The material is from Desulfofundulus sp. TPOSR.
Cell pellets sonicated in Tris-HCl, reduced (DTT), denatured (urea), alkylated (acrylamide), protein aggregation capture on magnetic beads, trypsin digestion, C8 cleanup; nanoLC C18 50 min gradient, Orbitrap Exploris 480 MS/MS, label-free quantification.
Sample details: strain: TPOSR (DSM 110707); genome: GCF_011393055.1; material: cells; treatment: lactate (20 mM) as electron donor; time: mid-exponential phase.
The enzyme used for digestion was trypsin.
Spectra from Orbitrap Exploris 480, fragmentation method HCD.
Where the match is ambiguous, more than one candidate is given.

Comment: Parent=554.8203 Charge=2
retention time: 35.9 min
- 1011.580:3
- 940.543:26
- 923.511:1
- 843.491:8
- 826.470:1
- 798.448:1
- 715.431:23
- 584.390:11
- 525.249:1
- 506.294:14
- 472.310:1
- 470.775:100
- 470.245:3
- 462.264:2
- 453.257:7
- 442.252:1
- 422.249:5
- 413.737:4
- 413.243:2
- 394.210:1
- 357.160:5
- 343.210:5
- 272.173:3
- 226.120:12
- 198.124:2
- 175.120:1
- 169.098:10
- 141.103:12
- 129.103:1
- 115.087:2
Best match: PAPQMIKAPR
P(correct): 99%
Other contenders: -
PTMs: none
Chemical formula: C49H85N15O12S
Calculated mass: 1107.6223 Da
Intensity explained: 94%
Protein match: Dissimilatory sulfite reductase alpha subunit (SAMN02745219_00872, A0A1M6D9M2)
Location: 433-442
Specificity: one end was not made by the enzyme
Labelled peaks: y8(2+) 470.78 | y8 940.54 | y6 715.43 | y9(2+) 506.29 | int PQ 226.12 | a2 141.10 | y5 584.39 | b2 169.10 | y7 843.49 | y3 343.21 | int PQM 357.16 | y7(2+) 422.25 | y7-NH3(2+) 413.74 | y9 1011.58 | int PQMI 470.25 | y2 272.17 | int PQ-CO 198.12 | y8-NH3(2+) 462.26 | b5 525.25 | b4 394.21 | y1 175.12 | y7-NH3 826.47 | y8-NH3 923.51